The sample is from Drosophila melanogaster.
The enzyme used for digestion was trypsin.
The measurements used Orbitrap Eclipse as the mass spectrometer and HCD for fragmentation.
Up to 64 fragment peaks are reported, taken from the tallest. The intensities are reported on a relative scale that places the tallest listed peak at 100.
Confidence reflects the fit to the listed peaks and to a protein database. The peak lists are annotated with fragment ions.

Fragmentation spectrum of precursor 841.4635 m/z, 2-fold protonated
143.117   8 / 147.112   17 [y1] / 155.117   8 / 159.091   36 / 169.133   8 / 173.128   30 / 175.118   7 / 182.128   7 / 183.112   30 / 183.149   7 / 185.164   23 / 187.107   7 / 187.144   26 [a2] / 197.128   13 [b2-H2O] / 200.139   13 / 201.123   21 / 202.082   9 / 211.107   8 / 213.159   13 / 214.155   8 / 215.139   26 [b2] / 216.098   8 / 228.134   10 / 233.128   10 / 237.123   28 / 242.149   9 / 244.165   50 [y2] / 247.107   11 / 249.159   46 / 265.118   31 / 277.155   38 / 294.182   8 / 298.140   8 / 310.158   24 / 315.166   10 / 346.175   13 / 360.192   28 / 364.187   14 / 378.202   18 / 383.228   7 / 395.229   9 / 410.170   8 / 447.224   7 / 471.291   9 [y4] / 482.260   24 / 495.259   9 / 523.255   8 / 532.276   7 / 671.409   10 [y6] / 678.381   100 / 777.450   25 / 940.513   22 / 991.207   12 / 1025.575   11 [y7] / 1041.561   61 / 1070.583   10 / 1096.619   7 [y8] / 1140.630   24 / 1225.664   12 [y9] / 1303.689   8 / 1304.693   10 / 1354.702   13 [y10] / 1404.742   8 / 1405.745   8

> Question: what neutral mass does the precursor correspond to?
Subtract 1.00728 from the m/z and multiply the result by 2: 1680.912 Da.

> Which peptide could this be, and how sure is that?
TLLEEAK[Biotin]SINIPK
Match confidence: 90%

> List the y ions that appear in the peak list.
y1, y2, y4, y6, y7, y8, y9 and y10.

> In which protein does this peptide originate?
RE12073p (Trabd, Q9VG01), residues 299 to 311.